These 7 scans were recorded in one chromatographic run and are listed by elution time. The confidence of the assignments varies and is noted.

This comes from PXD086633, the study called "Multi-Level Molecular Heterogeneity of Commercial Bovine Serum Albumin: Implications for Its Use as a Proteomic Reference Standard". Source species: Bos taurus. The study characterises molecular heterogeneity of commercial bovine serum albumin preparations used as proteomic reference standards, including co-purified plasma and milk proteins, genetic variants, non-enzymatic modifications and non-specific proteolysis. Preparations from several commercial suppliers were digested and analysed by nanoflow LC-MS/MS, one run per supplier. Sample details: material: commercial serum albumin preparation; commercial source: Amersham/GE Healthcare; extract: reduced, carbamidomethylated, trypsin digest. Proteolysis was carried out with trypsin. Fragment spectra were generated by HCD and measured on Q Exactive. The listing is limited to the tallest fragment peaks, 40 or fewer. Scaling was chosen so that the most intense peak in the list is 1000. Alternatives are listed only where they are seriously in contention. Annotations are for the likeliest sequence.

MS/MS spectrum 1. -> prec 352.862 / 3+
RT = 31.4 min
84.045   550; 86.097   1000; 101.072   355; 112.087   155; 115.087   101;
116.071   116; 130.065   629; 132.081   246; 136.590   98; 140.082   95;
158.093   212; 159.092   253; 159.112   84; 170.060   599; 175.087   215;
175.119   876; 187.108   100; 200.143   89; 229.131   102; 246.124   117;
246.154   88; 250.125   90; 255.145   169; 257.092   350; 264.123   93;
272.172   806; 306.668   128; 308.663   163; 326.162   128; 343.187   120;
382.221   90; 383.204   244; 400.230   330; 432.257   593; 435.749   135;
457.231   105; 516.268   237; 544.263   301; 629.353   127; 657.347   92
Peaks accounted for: 84.045 imm(Q-NH3), 86.097 imm(L/I), 101.072 imm(Q), 112.087 imm(R-NH3), 136.590 y2++, 158.093 y1-NH3, 159.092 imm(W), 175.119 y1, 255.145 y2-NH3, 264.123 b4-NH3++, 272.172 y2, 326.162 b2-NH3, 343.187 b2, 382.221 y3-H2O, 383.204 y3-NH3, 400.230 y3, 435.749 y7++, 457.231 b3, 516.268 a4, 544.263 b4, 629.353 a5, 657.347 b5
Proposed peptide: WRNSLQPR (0.99)
Explained intensity: 62%

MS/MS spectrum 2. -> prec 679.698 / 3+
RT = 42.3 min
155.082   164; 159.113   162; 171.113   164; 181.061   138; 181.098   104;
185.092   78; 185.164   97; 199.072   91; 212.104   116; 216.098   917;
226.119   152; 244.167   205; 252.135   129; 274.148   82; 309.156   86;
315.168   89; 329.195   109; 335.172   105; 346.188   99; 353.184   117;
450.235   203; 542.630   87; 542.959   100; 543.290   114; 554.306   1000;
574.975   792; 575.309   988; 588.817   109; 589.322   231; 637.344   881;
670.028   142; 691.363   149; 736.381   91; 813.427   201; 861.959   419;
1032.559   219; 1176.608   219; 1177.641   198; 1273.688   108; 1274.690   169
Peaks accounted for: 155.082 int(PG), 199.072 b2-NH3, 216.098 b2, 226.119 int(PQ), 252.135 int(PPG), 315.168 b3, 329.195 y3, 346.188 y6++, 353.184 int(PGPT), 450.235 int(PPGPT), 554.306 y5, 574.975 y16+++, 575.309 y16+++ M+1, 588.817 y10++, 637.344 y11++, 691.363 y6, 736.381 y13++, 813.427 y15++, 861.959 y16++, 1176.608 y10, 1273.688 y11, 1274.690 y11 M+1
Proposed peptide: SQVPPGPTPPLQFHPQGPR (0.99)
Explained intensity: 75%

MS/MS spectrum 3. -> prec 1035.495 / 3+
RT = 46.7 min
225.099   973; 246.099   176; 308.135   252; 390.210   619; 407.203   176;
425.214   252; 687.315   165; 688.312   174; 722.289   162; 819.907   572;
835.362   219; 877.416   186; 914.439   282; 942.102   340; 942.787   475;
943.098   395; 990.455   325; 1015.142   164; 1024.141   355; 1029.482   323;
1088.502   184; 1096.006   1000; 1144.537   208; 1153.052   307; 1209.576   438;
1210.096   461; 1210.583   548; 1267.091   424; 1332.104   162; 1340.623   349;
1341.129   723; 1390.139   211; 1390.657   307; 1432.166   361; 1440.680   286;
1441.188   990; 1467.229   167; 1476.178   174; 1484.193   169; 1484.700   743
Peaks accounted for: 225.099 b2, 308.135 b3-H2O, 390.210 y3, 407.203 b4-H2O, 425.214 b4, 687.315 b6, 722.289 y6, 819.907 y13++, 835.362 y7, 877.416 y14++, 914.439 b8, 990.455 y16++, 1029.482 precursor-H2O+++, 1096.006 y18++, 1209.576 y20++, 1267.091 y21++, 1332.104 y22-NH3++, 1340.623 y22++, 1341.129 y22++ M+1, 1390.139 y23++, 1432.166 y24-NH3++, 1440.680 y24++, 1484.193 y25++
Proposed peptide: HSTVFDNLPNPEDRKNYELLC(+57.02)GDNTR (0.99)
Explained intensity: 58%

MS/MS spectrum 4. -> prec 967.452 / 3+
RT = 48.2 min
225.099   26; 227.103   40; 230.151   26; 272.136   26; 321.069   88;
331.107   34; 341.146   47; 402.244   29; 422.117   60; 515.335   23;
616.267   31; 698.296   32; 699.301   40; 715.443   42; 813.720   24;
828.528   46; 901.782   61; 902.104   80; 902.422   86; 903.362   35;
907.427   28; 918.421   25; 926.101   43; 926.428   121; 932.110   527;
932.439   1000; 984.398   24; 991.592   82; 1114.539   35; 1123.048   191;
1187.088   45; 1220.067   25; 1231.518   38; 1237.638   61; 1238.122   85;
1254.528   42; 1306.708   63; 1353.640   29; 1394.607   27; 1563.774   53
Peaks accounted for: 272.136 y2-NH3, 321.069 b2, 402.244 y3, 422.117 b3, 515.335 y4, 715.443 y6, 828.528 y7, 991.592 y8, 1306.708 y11, 1563.774 y13
Proposed peptide: C(+57.02)C(+57.02)TK(+42.01)PESERM(+15.99)PC(+57.02)AEDYLSLILNR (0.90)
Explained intensity: 15%

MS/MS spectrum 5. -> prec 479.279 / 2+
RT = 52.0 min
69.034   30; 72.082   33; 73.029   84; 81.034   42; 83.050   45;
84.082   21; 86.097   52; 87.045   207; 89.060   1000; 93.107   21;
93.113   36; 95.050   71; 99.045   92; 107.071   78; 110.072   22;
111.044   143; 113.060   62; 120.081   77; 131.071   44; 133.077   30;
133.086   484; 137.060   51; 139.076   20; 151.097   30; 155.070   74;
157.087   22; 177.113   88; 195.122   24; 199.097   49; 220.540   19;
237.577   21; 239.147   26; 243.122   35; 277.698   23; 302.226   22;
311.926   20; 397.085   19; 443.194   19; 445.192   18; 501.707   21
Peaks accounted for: no ion series assigned
Proposed peptide: unidentified

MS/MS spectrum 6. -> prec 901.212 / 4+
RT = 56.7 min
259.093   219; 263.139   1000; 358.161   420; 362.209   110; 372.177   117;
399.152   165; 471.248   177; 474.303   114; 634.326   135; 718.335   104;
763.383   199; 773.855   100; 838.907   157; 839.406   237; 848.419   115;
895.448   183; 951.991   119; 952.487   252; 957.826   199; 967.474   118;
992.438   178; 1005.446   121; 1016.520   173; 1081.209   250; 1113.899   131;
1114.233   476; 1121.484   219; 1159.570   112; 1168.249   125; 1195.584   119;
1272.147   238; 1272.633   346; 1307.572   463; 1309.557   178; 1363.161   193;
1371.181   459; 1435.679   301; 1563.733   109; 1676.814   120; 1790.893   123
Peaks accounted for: 259.093 int(EE), 263.139 b2, 358.161 int(VEE), 362.209 b3, 372.177 int(EEL), 399.152 int(PEGD), 471.248 b8-NH3++, 474.303 y4, 634.326 y5, 718.335 y11++, 763.383 y6, 773.855 y12-NH3++, 838.907 y13++, 839.406 y13++ M+1, 848.419 y21+++, 895.448 y14++, 951.991 y15++, 952.487 y15++ M+1, 992.438 y8, 1016.520 y16++, 1113.899 y28+++, 1114.233 y28+++ M+1, 1121.484 y9, 1168.249 y29+++, 1272.147 y21++, 1307.572 y10, 1371.181 y23++, 1435.679 y11, 1563.733 y12, 1676.814 y13
Proposed peptide: VYVEELKPTPEGDLEILLQKWENDEC(+57.02)AQKK (0.99)
Explained intensity: 80%

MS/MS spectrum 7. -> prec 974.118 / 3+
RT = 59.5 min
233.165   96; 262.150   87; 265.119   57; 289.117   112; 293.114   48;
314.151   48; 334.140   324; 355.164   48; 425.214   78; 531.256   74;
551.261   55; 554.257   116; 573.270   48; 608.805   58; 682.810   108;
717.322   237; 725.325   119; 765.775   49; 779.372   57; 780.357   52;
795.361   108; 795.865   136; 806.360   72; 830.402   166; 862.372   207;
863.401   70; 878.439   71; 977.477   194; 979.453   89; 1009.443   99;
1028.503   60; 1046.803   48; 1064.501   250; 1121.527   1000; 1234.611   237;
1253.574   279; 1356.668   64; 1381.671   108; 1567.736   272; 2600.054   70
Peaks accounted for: 334.140 b3, 531.256 int(PSFQA), 682.810 y11-NH3++, 725.325 y6, 806.360 int(PFFHYN), 862.372 y7, 979.453 y16++, 1009.443 y8, 1064.501 y18++, 1253.574 y10
Proposed peptide: EGFPSFQAVAYLNDQPFFHYNSEGR (0.90)
Explained intensity: 30%